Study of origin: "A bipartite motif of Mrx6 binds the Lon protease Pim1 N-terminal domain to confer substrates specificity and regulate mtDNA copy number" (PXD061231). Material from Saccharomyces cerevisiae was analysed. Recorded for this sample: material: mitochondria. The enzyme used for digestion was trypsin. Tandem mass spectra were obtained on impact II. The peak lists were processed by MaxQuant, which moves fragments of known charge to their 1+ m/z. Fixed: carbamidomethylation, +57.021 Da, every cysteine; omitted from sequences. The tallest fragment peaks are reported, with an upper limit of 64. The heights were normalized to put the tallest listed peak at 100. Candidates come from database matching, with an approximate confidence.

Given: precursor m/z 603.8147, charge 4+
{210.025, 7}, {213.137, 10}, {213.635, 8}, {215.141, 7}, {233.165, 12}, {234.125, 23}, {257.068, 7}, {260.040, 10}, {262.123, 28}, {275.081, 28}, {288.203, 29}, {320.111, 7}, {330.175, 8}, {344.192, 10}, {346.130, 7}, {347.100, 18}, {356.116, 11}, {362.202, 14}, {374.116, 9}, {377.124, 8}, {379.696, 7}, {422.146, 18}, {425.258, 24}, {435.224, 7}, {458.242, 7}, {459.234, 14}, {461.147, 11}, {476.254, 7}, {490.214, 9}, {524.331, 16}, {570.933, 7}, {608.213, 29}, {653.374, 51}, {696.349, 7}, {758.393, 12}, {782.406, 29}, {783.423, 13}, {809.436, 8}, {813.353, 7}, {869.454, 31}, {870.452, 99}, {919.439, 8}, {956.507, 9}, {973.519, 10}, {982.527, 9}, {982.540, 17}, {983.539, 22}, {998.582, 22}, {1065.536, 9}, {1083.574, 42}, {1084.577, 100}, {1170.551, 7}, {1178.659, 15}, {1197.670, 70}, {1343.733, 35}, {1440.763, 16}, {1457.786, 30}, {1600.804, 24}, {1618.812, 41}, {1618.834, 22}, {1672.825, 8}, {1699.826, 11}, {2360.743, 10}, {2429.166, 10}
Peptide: FQAQRDPLQILQSEIEMHTK
ID confidence: 0.60
Could also be: another sequence or form (0.40)
Peaks accounted for: y6 = 758.393; b8 = 956.507; y6^2 = 379.696